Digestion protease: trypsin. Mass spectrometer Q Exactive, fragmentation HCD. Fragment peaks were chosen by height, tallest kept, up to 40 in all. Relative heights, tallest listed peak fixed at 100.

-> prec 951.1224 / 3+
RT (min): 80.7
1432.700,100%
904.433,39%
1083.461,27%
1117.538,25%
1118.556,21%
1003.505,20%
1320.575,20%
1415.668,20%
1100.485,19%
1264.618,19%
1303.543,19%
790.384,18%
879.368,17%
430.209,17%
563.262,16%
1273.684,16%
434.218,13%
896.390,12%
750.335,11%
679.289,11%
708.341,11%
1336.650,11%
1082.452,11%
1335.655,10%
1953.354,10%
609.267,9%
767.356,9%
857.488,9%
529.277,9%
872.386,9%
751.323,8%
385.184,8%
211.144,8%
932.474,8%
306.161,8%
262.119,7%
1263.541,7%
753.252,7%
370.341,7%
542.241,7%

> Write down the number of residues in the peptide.
25 residues long.

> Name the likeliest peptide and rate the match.
- QMLDHAAEFGYGVPAFNVNNLEQMR, 0.90

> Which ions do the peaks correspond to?
mz,ion
1432.700,y12
904.433,y7
1083.461,b10-NH3
1117.538,y9
1003.505,y8
1320.575,b12
1415.668,y12-NH3
1100.485,b10
1264.618,y10
1303.543,b12-NH3
790.384,y6
879.368,b8-NH3
430.209,int. PAFN
563.262,y4
434.218,y3
896.390,b8
750.335,b7-NH3
679.289,b6-NH3
708.341,y12-NH3^2
1336.650,y11 iso1
1082.452,b10-H2O
1335.655,y11
767.356,b7
529.277,int. PAFNV
306.161,y2
262.119,int. FN
1263.541,b11
542.241,b10-NH3^2

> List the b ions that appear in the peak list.
b7, b8, b10, b11 and b12.

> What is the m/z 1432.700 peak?
m/z 1432.700 represents y12, namely the last 12 residues (PAFNVNNLEQMR), charge 1+.

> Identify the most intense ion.
It is y12 at m/z 1432.700: the last 12 residues (PAFNVNNLEQMR), charge 1+.